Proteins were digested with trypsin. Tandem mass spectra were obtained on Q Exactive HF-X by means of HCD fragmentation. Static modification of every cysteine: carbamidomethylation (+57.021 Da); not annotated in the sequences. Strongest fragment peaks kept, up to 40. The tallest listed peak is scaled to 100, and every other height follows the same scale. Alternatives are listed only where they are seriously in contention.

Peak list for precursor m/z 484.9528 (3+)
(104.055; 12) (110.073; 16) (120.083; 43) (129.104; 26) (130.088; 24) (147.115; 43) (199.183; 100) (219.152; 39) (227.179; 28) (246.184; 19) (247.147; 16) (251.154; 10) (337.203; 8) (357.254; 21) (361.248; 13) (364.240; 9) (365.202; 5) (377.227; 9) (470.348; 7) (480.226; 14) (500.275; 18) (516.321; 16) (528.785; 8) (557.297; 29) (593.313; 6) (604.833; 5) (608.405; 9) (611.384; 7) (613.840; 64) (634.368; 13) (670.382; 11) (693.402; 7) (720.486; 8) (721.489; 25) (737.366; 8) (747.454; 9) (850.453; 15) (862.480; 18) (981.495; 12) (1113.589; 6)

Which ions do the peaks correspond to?
y1 +K = 147.115, y2 +V = 246.184, y3 +M = 377.227, y6 +SGL = 634.368, y7 +I = 747.454, y8 +D = 862.480, y9 2+ +H = 500.275, y10 2+ +G = 528.785, y11 +G = 1113.589, y11 2+ = 557.297, y12 2+ +L = 613.840, y13 2+ +I = 670.382, b2 +II = 227.179, y1-H2O = 129.104, y1-NH3 = 130.088, y12-H2O 2+ = 604.833, a2 = 199.183, M immonium = 104.055, H immonium = 110.073

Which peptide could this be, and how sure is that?
IILGGHDISGLMVK (secure, 99%)

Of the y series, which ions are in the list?
y1, y2, y3, y6, y7, y8, y9, y10, y11, y12 and y13.

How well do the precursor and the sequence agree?
Calculation gives m/z 484.9463, hence an error of +13.4 ppm.